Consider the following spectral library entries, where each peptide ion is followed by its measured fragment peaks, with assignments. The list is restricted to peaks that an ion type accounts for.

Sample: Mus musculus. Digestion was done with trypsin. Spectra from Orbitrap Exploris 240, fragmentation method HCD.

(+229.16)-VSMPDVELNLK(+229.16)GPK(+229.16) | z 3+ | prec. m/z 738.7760
    1214.631 = 6 (b9)
    1114.736 = 7 (y6)
    987.502 = 14 (b7)
    943.542 = 6 (y13(2+))
    887.607 = 12 (y4)
    858.460 = 7 (b6)
    843.494 = 9 (b11(2+) iso1)
    842.987 = 8 (b11(2+))
    834.509 = 22 (y11(2+))
    759.390 = 24 (b5)
    733.101 = 7 (precursor-NH3(3+))
    728.470 = 8 (y9(2+))
    614.412 = 6 (y7(2+))
    557.870 = 6 (y6(2+))
    547.311 = 21 (b3)
    530.350 = 30 (y3)
    519.316 = 8 (a3)
    500.849 = 7 (y5(2+))
    473.328 = 61 (y2)
    444.308 = 6 (y4(2+))
    416.270 = 19 (b2)
    376.276 = 44 (y1)
    329.239 = 19 (b1)
    301.243 = 14 (a1)
    230.170 = 100 (tag ion)
    213.087 = 9 (internal PD)
Match confidence: 99%

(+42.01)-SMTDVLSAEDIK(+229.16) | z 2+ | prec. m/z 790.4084
    1004.582 = 44 (y7)
    891.498 = 84 (y6)
    804.466 = 39 (y5)
    733.428 = 40 (y4)
    716.400 = 9 (y4-NH3)
    604.386 = 39 (y3)
    576.233 = 22 (b5)
    489.360 = 79 (y2)
    477.165 = 55 (b4)
    459.154 = 88 (b4-H2O)
    376.275 = 91 (y1)
    362.138 = 23 (b3)
    348.122 = 27 (internal MTD)
    344.127 = 58 (b3-H2O)
    334.143 = 8 (a3)
    330.112 = 29 (internal MTD-H2O)
    316.150 = 10 (internal TDV)
    261.090 = 19 (b2)
    243.080 = 73 (b2-H2O)
    233.095 = 8 (a2)
    230.170 = 100 (tag ion)
    217.082 = 9 (internal TD)
    201.123 = 8 (internal LS)
Match confidence: 99%

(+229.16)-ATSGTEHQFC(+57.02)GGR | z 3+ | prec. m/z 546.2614
    990.421 = 2 (y8)
    913.457 = 5 (b7)
    861.378 = 10 (y7)
    776.397 = 47 (b6)
    758.387 = 7 (b6-H2O)
    748.402 = 19 (a6)
    724.318 = 39 (y6)
    707.291 = 17 (y6-NH3)
    647.355 = 24 (b5)
    629.344 = 8 (b5-H2O)
    619.360 = 10 (a5)
    596.260 = 42 (y5)
    579.233 = 2 (y5-NH3)
    540.586 = 6 (precursor-NH3(3+))
    521.262 = 8 (b8(2+))
    489.286 = 4 (b3)
    461.291 = 2 (a3)
    457.232 = 8 (b7(2+))
    449.192 = 13 (y4)
    448.226 = 3 (b7-H2O(2+))
    432.165 = 4 (y4-NH3)
    431.192 = 6 (y7(2+))
    402.254 = 7 (b2)
    301.207 = 6 (b1)
    289.161 = 8 (y3)
    273.212 = 3 (a1)
    272.135 = 3 (y3-NH3)
    267.108 = 3 (internal EH)
    266.124 = 5 (internal HQ)
    249.098 = 4 (internal EH-H2O)
    232.140 = 2 (y2)
    230.170 = 9 (tag ion)
    175.119 = 20 (y1)
    158.092 = 10 (y1-NH3)
    133.043 = 4 (immonium C(cam))
    112.087 = 5 (immonium R-NH3)
    110.071 = 100 (immonium H)
Match confidence: 99%

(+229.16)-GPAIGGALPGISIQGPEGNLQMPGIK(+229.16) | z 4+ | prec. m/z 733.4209
    1220.718 = 3 (b12)
    1133.687 = 5 (b11)
    1020.603 = 8 (b10)
    902.535 = 7 (y6)
    866.528 = 65 (b8)
    838.533 = 10 (a8)
    774.472 = 18 (y5)
    753.444 = 63 (b7)
    725.450 = 13 (a7)
    682.407 = 23 (b6)
    643.433 = 100 (y4)
    596.340 = 6 (internal PGISIQ)
    568.366 = 9 (b4)
    546.380 = 21 (y3)
    489.359 = 10 (y2)
    455.281 = 8 (b3)
    376.275 = 32 (y1)
    355.197 = 7 (internal PGIS)
    322.220 = 21 (y4(2+))
    284.124 = 5 (internal GPE)
    268.165 = 6 (internal LPG)
    242.149 = 3 (internal IQ)
    230.170 = 19 (tag ion)
    227.102 = 4 (internal PE)
    201.123 = 4 (internal IS)
    173.128 = 7 (internal IS-CO)
    155.081 = 16 (internal PG)
Match confidence: 98%